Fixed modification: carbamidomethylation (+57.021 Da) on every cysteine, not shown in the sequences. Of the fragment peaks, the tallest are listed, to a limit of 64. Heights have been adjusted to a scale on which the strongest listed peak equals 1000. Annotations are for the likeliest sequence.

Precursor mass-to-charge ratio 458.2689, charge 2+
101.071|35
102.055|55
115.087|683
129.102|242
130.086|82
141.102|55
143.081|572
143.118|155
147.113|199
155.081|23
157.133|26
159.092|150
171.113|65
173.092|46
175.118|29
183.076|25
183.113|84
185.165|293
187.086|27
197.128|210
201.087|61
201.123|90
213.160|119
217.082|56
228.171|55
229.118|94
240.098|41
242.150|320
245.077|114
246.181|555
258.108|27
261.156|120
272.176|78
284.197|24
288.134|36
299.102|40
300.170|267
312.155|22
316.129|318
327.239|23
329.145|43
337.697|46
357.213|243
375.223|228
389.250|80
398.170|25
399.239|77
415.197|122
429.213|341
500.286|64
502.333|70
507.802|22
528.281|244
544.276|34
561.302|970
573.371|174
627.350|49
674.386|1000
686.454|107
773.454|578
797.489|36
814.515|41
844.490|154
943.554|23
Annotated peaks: 147.113 y1 | 246.181 y2 | 375.223 y3 | 561.302 y4 | 674.386 y5 | 337.697 y5++ | 773.454 y6 | 844.490 y7 | 143.081 b2 | 242.150 b3 | 129.102 y1-H2O | 130.086 y1-NH3 | 228.171 y2-H2O | 357.213 y3-H2O | 544.276 y4-NH3 | 115.087 a2 | 143.118 int AV-CO | 171.113 int AV | 185.165 int VL-CO | 201.123 int EV-CO | 213.160 int VL | 229.118 int EV | 272.176 int LW-CO | 284.197 int AVL | 288.134 int WE-CO | 300.170 int LW | 316.129 int WE | 399.239 int VLW | 415.197 int WEV | 429.213 int LWE | 528.281 int VLWE | 102.055 imm(E) | 159.092 imm(W)
Top candidate: AAVLWEVK
Reliability: near certain
Mods: none; Formula: C44H70N10O11; Share of listed intensity explained: 83%; Bond coverage: 7 of 7; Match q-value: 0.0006; Protein: All-trans-retinol dehydrogenase [NAD(+)] ADH1B (ADH1B, P00325); Residues: 12-19; Species: Homo sapiens; Observed mass: 914.523 Da; Order taken from the database: none

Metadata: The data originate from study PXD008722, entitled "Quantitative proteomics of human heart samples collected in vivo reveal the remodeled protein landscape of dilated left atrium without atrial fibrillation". In terms of species, the sample is from Homo sapiens. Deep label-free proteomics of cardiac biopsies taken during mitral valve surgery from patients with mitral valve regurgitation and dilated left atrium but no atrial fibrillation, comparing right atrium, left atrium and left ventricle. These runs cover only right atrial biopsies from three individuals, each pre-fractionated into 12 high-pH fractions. The sample: material: right atrium biopsy; clinical group: mitral valve regurgitation; fraction: 7. Digestion: trypsin. Setup: Q Exactive, HCD.